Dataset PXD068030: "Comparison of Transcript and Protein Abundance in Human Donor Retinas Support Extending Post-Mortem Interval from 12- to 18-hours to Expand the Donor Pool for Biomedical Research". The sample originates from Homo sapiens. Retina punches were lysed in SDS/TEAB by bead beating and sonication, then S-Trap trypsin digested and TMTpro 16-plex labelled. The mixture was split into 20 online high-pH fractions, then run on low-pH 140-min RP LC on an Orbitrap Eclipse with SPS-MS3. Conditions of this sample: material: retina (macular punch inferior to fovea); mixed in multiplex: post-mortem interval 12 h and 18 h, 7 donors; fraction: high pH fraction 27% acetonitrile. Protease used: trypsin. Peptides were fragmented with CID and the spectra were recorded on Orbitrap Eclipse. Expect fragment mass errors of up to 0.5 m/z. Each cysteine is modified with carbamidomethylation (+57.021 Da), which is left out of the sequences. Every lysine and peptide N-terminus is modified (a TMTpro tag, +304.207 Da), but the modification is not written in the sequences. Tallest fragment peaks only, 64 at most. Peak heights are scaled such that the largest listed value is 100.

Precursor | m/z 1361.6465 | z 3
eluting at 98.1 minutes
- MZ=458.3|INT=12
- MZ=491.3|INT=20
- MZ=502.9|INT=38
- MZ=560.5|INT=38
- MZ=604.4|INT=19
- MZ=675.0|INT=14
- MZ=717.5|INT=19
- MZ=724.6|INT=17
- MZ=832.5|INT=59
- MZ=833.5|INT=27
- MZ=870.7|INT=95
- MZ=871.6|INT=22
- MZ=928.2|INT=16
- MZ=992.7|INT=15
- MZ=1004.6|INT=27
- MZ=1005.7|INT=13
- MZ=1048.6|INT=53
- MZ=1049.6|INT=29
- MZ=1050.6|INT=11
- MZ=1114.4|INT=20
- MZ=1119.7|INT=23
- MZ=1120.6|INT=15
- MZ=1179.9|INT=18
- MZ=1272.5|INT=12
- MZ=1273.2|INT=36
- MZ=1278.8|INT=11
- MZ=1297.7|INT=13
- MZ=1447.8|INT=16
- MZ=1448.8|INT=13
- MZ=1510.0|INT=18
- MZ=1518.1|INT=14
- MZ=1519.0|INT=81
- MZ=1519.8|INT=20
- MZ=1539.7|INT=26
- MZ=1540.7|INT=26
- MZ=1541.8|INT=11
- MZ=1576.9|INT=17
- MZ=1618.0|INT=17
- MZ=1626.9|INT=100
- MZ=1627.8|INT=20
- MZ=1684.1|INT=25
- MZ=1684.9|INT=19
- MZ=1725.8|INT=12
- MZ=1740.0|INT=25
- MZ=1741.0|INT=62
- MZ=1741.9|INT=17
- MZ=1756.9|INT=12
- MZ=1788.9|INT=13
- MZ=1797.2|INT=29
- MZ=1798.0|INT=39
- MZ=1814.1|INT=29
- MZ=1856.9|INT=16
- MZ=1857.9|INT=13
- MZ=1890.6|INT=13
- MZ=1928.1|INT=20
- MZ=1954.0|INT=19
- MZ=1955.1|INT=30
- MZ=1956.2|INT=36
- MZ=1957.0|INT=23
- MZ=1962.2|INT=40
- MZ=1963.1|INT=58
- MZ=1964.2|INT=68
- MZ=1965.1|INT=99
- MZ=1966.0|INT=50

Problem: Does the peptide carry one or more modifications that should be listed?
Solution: No, none to report.

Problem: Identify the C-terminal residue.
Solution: R, arginine.

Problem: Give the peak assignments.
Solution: y4 (458.3), y6 (1004.6), y6^2+ (502.9), y7 (1119.7), y7^2+ (560.5), y9^2+ (675.0), y10 (1447.8), y10^2+ (724.6), y11 (1576.9), y12 (1740.0), y12^2+ (870.7), y13^2+ (928.2), y14^2+ (992.7), y16^2+ (1114.4), y17^2+ (1179.9), y18^2+ (1272.5), y22^2+ (1518.1), y25^2+ (1684.1), y27^2+ (1797.2), b1 (491.3), b2 (604.4), b3 (717.5), b4 (832.5), b6 (1048.6), b10 (1539.7), b11 (1725.8), b12 (1856.9), b27^2+ (1955.1), b8-H2O (1278.8), b13-NH3 (1954.0), b4 M+1 (833.5), y6 M+1 (1005.7), b6 M+1 (1049.6), y7 M+1 (1120.6), y10 M+1 (1448.8), b10 M+1 (1540.7), b12 M+1 (1857.9)

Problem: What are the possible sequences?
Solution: WILDTDTFNEWMNEEDYEVNDDKNPVSR, 99%

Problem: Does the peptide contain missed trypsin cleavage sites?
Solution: 1; cleavage was missed after K23.